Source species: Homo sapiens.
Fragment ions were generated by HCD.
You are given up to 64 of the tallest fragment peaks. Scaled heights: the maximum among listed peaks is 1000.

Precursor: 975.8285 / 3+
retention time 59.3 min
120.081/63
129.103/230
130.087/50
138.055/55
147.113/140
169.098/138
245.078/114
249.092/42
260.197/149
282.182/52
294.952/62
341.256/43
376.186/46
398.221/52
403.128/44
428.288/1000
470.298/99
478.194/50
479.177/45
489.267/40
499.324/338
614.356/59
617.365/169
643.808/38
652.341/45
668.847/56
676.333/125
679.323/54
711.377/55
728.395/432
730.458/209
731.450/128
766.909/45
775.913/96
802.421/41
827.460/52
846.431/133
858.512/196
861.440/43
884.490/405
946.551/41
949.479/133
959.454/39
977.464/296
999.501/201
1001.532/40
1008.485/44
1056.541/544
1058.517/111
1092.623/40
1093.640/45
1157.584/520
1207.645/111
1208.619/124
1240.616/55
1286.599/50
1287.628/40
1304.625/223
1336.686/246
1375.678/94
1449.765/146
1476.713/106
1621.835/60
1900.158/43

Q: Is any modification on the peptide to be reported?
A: Yes, as follows: oxidation on M15.

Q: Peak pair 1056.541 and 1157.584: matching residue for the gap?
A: The peaks are 101.043 apart, matching threonine (T) with residue mass 101.048.

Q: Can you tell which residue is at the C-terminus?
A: K (lysine).

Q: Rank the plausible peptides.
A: KIVEFLQSFDEITAM(ox)TGDGVNDAPALK
How sure: secure

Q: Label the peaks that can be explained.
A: imm. F (120.081), y1-H2O (129.103), y1-NH3 (130.087), y1 (147.113), int. AP (169.098), int. DE (245.078), int. M(ox)T (249.092), y2 (260.197), int. PAL (282.182), b3 (341.256), int. VEF (376.186), y4 (428.288), b4 (470.298), int. QSFD (478.194), int. SFDE (479.177), y5 (499.324), y6 (614.356), b5 (617.365), y13-H2O++ (643.808), b11++ (668.847), y14-H2O++ (679.323), y7-NH3 (711.377), y7 (728.395), b6 (730.458), b13-H2O++ (766.909), b13++ (775.913), b14-H2O++ (802.421), y8 (827.460), b7 (858.512), y9 (884.490), y10 (999.501), y11 (1056.541), b9 (1092.623), y12 (1157.584), b10 (1207.645), y13-CH4SO (1240.616), y13-H2O (1286.599), y13 (1304.625), b11 (1336.686), y14 (1375.678), b12 (1449.765), y15 (1476.713), b14 (1621.835)

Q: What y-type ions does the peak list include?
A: y1, y2, y4, y5, y6, y7, y8, y9, y10, y11, y12, y13, y14 and y15.

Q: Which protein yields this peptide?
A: Sarcoplasmic/endoplasmic reticulum calcium ATPase 2 (ATP2A2, P16615), residues 685 to 711.